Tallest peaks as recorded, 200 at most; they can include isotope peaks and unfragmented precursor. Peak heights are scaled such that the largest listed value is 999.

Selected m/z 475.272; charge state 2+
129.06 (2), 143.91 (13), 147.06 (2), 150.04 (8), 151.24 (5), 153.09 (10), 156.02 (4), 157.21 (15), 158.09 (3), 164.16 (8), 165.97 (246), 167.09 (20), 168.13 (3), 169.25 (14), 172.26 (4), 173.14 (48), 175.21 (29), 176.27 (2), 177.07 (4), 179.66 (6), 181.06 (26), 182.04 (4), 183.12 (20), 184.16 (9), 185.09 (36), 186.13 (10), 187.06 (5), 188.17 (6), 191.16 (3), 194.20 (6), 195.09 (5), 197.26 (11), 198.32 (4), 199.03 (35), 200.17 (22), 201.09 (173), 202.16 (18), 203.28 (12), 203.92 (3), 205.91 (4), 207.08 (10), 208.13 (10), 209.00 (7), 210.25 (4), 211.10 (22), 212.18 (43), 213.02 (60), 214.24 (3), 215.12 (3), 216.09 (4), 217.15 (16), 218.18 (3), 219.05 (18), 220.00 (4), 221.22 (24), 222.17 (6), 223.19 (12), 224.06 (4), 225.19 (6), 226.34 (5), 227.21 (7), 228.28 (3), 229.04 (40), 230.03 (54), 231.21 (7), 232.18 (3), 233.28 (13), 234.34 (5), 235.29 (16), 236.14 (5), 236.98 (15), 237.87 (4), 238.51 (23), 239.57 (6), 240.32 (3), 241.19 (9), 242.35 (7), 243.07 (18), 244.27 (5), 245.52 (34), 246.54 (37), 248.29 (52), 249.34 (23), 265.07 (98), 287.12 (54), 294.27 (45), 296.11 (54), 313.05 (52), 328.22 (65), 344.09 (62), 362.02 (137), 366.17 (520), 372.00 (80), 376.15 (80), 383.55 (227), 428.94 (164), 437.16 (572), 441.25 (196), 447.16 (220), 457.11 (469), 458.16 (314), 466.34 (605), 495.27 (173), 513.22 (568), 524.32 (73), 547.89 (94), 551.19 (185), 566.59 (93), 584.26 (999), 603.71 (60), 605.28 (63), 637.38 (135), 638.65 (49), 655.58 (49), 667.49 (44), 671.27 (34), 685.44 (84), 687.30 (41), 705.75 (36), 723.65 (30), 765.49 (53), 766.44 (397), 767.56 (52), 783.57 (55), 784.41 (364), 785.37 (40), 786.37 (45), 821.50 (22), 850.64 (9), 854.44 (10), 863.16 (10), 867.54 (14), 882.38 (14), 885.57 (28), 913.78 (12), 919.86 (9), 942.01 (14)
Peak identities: 165.97 is y1 | 265.07 is y2 | 366.17 is y3 | 437.16 is y4 | 637.38 is y6 | 765.49 is y7 | 185.09 is b2 | 313.05 is b3 | 513.22 is b5 | 584.26 is b6 | 685.44 is b7 | 784.41 is b8 | 296.11 is b3-17 | 495.27 is b5-18 | 766.44 is b8-18 | 466.34 is p-18^2 | 767.56 is b8-18 iso1 | 785.37 is b8 iso1
Proposed peptide: ALQSLATVF
Reliability: 99%
Modified residues: none
Molecular formula: C44H72N10O13
Calculated monoisotopic mass: 948.5280 Da
Share of listed intensity explained: 53%
Protein: Sorting nexin-9 (SNX9, Q9Y5X1)
Species: Homo sapiens
Observed mass: 948.529 Da

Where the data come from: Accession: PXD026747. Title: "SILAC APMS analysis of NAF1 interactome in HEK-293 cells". This one is from Homo sapiens. Conditions of this sample: strain: Flp-In T-REx 293; material: cells; time: 3 h induction. Peptides were produced with trypsin as the protease. Note that the instrument was LTQ Orbitrap Elite. Low-resolution MS/MS; allow 0.5 m/z on fragment masses.